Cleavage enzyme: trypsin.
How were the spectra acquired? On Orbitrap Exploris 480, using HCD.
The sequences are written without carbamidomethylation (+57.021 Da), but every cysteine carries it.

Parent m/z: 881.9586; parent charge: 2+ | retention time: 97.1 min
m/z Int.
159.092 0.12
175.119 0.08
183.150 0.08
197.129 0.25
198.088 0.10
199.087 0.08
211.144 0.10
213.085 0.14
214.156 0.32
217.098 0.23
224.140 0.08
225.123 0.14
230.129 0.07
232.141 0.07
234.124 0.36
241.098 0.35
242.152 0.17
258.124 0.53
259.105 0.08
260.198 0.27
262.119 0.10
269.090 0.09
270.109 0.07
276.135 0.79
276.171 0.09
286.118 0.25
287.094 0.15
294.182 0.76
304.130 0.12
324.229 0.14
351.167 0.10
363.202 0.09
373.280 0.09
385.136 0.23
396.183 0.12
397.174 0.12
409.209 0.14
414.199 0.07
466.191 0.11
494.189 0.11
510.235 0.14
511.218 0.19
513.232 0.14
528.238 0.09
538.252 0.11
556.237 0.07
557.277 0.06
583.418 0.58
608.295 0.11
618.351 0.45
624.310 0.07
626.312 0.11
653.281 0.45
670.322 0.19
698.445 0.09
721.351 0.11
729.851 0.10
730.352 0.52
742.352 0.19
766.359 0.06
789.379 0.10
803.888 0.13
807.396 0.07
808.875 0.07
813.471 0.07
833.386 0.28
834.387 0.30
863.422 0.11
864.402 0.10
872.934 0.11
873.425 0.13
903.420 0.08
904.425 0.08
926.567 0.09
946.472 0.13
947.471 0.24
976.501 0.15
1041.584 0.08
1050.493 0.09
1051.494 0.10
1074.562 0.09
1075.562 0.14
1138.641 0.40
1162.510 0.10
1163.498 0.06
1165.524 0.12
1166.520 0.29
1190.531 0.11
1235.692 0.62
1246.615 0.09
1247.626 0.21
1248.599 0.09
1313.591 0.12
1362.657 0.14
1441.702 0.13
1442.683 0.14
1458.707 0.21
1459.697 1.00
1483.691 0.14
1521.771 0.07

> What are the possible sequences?
1. QLGDNPPDLDDPIILK, 0.90

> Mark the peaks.
- y2, 260.198
- y3, 373.280
- y5, 583.418
- y6, 698.445
- y7, 813.471
- y8, 926.567
- y9, 1041.584
- y10, 1138.641
- y11, 1235.692
- y11(2+), 618.351
- y14, 1521.771
- b2, 242.152
- b4, 414.199
- b5, 528.238
- b2-H2O, 224.140
- b2-NH3, 225.123
- b4-H2O, 396.183
- b4-NH3, 397.174
- b5-H2O, 510.235
- b5-NH3, 511.218
- b11-H2O, 1162.510
- b11-NH3, 1163.498
- a2, 214.156
- int(PII), 324.229
- int(PPDLD), 538.252
- int(PPDLDD), 653.281